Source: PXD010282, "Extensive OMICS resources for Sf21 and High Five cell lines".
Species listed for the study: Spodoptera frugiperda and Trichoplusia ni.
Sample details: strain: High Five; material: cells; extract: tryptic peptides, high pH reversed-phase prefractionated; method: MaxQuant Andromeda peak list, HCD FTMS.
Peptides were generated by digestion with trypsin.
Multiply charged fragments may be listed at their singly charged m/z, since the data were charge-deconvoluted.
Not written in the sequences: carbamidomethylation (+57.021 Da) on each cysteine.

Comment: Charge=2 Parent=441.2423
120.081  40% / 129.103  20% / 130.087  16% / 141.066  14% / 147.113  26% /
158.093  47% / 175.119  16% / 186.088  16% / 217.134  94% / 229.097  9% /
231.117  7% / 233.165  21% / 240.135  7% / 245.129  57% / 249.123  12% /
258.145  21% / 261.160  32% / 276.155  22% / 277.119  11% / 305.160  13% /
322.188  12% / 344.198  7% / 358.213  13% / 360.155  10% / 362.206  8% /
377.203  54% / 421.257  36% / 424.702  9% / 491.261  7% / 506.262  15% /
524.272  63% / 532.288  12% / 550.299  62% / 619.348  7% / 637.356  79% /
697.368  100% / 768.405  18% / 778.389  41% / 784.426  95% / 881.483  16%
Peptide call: PFIFTEK, 0.98
Modifications: none; Formula: C44H64N8O11; Calculated monoisotopic mass: 880.4695 Da; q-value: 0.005; Taxon: Trichoplusia ni
Peak annotations:
y1 147.11
y2 276.16
y3 377.20
y4 524.27
y5 637.36
y6 784.43
b2 245.13
b3 358.21
y1-H2O 129.10
y1-NH3 130.09
y2-H2O 258.15
y4-H2O 506.26
y5-H2O 619.35
a2 217.13
precursor 881.48
int. FI-CO 233.17
int. FT 249.12
int. FI 261.16
int. IFT-H2O 344.20
int. IFT 362.21
immonium F 120.08